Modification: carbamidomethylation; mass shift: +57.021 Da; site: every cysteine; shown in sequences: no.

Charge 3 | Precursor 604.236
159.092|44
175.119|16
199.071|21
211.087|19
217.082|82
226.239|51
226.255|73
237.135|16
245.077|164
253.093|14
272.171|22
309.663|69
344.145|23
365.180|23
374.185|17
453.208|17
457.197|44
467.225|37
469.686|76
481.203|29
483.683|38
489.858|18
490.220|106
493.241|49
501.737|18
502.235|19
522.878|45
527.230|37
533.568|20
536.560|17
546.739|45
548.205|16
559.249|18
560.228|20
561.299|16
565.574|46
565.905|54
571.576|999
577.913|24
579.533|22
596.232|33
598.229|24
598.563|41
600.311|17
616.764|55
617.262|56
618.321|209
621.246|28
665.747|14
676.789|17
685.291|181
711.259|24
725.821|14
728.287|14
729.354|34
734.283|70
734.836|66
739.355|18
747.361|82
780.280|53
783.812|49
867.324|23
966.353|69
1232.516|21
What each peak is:
- imm W, 159.092
- a2, 217.082
- int(VH), 237.135
- b2, 245.077
- int(HD), 253.093
- y5(2+), 309.663
- b3, 344.145
- y6-H2O(2+), 365.180
- y6(2+), 374.185
- a4, 453.208
- y7(2+), 467.225
- b4, 481.203
- b8-H3PO4(2+), 483.683
- y11(3+), 489.858
- y8-H3PO4(2+), 501.737
- y8-H3PO4(2+) 13C, 502.235
- y12(3+), 522.878
- b9-H3PO4(2+), 548.205
- y9-H3PO4(2+), 559.249
- y4, 561.299
- precursor-H3PO4(3+), 571.576
- b5, 596.232
- precursor-H2O(3+), 598.229
- precursor-NH3(3+), 598.563
- y5-H2O, 600.311
- y10-H3PO4(2+), 616.764
- y10-H3PO4(2+) 13C, 617.262
- y5, 618.321
- y10(2+), 665.747
- y11-H3PO4(2+), 685.291
- b6, 711.259
- y6-H2O, 729.354
- y11(2+), 734.283
- y6, 747.361
- b7-H3PO4, 780.280
- y12(2+), 783.812
- b8-H3PO4, 966.353
- y10-H3PO4, 1232.516
First choice: DEVHDDS[Phospho]WEGEREK
Est. probability: 0.99
Formula: C71H104N21O33P
Calculated monoisotopic mass: 1809.6843 Da
Matched intensity: 75%
Bond coverage: 9 of 13
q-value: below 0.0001
Order not shown by the fragments: D1-E2, E11-K14

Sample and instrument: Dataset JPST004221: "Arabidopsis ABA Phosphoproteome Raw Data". Organism of origin: Arabidopsis thaliana. Sample details: strain: Col-0; genotype: wild type; material: root; treatment: abscisic acid (ABA); dose: 50 µM; time: 0 min; extract: phosphopeptide enrichment (HAMMOC). The peptides come from proteins digested with trypsin. Fragmentation by HCD; spectra measured on Q Exactive.